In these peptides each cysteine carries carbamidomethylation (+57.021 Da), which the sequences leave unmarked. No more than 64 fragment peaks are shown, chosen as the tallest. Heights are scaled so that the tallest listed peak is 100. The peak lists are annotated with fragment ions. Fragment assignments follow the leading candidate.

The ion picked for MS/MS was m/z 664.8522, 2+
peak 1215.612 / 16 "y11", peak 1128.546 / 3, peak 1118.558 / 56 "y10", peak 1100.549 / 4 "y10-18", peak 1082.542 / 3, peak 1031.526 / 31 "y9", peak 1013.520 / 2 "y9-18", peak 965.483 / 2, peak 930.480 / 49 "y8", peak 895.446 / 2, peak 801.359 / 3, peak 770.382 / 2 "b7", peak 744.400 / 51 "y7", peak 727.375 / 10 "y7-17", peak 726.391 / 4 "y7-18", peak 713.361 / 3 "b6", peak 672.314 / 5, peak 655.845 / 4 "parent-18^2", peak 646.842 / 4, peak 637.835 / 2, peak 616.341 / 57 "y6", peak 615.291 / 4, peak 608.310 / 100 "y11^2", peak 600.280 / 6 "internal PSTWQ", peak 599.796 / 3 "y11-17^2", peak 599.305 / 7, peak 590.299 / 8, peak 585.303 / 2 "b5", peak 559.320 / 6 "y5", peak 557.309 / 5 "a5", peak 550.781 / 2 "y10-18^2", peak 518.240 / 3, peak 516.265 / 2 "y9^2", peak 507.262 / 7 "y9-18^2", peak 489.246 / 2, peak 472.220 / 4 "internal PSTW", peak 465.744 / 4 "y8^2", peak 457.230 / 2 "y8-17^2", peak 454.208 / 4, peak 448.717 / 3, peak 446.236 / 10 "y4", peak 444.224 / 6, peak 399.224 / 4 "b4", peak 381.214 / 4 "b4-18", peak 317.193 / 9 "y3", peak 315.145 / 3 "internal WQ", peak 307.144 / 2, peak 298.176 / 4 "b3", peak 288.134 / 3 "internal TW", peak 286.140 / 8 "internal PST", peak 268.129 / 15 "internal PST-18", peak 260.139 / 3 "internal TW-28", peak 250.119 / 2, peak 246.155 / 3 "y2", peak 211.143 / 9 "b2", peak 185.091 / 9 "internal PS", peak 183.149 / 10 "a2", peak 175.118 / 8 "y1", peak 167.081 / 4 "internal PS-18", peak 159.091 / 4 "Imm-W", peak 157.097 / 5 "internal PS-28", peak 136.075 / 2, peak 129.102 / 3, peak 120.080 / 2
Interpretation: IPSTWQGIEAAR (confident)
Monoisotopic mass: 1327.6884 Da; Precursor error: +1.1 ppm; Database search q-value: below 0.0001; Measured neutral mass: 1327.690 Da

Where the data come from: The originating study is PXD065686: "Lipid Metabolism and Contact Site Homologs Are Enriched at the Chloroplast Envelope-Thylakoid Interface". The biological material was derived from Lathyrus oleraceus. Sample conditions: material: chloroplast membrane fraction; extract: sucrose gradient membrane fraction, in-gel tryptic digest. The protease used was trypsin. Measurements were performed with Orbitrap Eclipse as the instrument.